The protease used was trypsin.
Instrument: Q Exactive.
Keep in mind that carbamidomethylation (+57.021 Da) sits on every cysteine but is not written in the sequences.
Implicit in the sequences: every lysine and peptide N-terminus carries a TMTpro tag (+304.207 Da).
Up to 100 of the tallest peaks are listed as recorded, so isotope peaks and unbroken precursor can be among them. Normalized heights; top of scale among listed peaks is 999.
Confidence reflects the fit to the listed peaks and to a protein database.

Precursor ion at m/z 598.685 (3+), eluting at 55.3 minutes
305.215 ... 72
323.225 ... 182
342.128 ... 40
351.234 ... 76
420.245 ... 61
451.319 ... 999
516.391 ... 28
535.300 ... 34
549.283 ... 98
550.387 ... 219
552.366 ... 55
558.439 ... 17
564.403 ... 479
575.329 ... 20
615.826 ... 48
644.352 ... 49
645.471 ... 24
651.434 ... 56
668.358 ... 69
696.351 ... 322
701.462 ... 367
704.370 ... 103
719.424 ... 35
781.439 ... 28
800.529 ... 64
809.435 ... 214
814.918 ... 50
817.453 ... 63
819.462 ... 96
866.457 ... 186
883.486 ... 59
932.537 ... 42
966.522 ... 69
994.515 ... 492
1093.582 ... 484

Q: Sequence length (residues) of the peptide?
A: The peptide has 10 residues.

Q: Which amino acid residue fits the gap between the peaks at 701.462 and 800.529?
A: For a gap of 99.067, the match is valine (V), with residue mass 99.068.

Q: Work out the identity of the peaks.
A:
ion	m/z
y1 +K	451.32
y2 +L	564.40
y3 +H	701.46
y3^2	351.23
y4 +V	800.53
b1 +D	420.25
b2 +E	549.28
b3 +F	696.35
b4 +L	809.44
b5 +G	866.46
b6 +Q	994.52
b7 +V	1093.58
b8^2 +H	615.83
a3	668.36
a4	781.44
a6	966.52
whole tag	305.22

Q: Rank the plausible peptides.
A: DEFLGQVHLK, 0.99

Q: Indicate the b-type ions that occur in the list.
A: b1, b2, b3, b4, b5, b6, b7 and b8.